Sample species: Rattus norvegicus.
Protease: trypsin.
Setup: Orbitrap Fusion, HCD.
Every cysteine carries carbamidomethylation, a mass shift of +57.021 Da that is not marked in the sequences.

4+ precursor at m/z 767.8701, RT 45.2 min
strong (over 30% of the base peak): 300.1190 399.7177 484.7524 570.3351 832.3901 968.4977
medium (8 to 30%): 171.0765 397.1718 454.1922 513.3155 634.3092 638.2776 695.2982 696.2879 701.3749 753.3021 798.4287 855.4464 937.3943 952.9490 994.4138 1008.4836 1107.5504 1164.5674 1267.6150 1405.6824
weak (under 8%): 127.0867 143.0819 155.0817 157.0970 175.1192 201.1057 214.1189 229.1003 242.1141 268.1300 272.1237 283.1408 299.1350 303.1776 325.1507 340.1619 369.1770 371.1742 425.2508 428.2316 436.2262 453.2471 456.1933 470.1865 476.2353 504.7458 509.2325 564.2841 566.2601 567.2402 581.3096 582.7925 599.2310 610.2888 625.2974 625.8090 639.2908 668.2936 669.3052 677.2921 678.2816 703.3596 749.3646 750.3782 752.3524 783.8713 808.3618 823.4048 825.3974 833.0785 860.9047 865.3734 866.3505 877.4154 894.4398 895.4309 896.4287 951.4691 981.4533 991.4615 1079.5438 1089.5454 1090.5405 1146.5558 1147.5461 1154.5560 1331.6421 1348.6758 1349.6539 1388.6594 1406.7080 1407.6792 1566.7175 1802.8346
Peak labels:
175.1192  y1
303.1776  y3
513.3155  y5
570.3351  y6
701.3749  y7
798.4287  y8
399.7177  y8 2+
855.4464  y9
428.2316  y9 2+
968.4977  y10
484.7524  y10 2+
1154.5560  y12
1267.6150  y13
634.3092  y13 2+
1566.7175  y16
783.8713  y16 2+
832.3901  y17 2+
860.9047  y18 2+
896.4287  y19 2+
952.9490  y20 2+
981.4533  y21 2+
155.0817  b2
283.1408  b3
340.1619  b4
453.2471  b5
581.3096  b6
894.4398  b9
951.4691  b10
1008.4836  b11
1107.5504  b12
1164.5674  b13
1348.6758  b15
1405.6824  b16
476.2353  y10-NH3 2+
1079.5438  y11-H2O
625.2974  y13-H2O 2+
436.2262  b5-NH3
564.2841  b6-NH3
749.3646  b8-NH3
877.4154  b9-NH3
991.4615  b11-NH3
1089.5454  b12-H2O
1090.5405  b12-NH3
1146.5558  b13-H2O
1147.5461  b13-NH3
1331.6421  b15-NH3
1388.6594  b16-NH3
127.0867  a2
425.2508  a5
143.0819  internal GP[Oxidation]-CO
157.0970  internal GV
171.0765  internal GP[Oxidation]
201.1057  internal PM-CO
214.1189  internal GGV
229.1003  internal PM
242.1141  internal GP[Oxidation]A
268.1300  internal GPP[Oxidation]
299.1350  internal GP[Oxidation]AG
300.1190  internal P[Oxidation]GE
325.1507  internal GPP[Oxidation]G
397.1718  internal PP[Oxidation]GE
456.1933  internal P[Oxidation]GPMG
470.1865  internal P[Oxidation]GEP[Oxidation]G
509.2325  internal P[Oxidation]AGPP[Oxidation]G
567.2402  internal PP[Oxidation]GEP[Oxidation]G
599.2310  internal P[Oxidation]GEP[Oxidation]GE
Candidate sequences:
1. GPQGLQGQQGGVGP[Oxidation]AGPP[Oxidation]GEP[Oxidation]GEP[Oxidation]GPMGPIGAR | more likely than not, 75%